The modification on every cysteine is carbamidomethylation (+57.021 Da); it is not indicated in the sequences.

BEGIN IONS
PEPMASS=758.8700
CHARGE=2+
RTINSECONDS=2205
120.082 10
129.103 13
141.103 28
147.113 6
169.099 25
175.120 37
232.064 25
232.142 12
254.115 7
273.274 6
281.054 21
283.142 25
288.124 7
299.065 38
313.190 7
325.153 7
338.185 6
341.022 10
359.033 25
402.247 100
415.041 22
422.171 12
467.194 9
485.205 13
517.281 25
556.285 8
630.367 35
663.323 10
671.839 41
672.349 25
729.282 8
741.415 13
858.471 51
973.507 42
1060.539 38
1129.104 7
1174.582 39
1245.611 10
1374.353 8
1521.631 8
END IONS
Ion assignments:
m/z 175.120: y1
m/z 232.142: y2
m/z 402.247: y4
m/z 517.281: y5
m/z 630.367: y6
m/z 858.471: y8
m/z 973.507: y9
m/z 1060.539: y10
m/z 1174.582: y11
m/z 1245.611: y12
m/z 671.839: y13(2+)
m/z 663.323: y13-17(2+)
m/z 254.115: b3-18
m/z 325.153: b4-18
m/z 141.103: internal PA-28
m/z 169.099: internal PA
m/z 283.142: internal PAN
m/z 485.205: internal PANSD
Peptide matches: {"SSPANSDVEIDGIGR": "99%"}
Molecular formula: C61H101N19O26
Error: +5.9 ppm
Bond coverage: 11 of 14
Protein's organism: Homo sapiens

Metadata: The specimen is from Homo sapiens. Peptides were fragmented with HCD.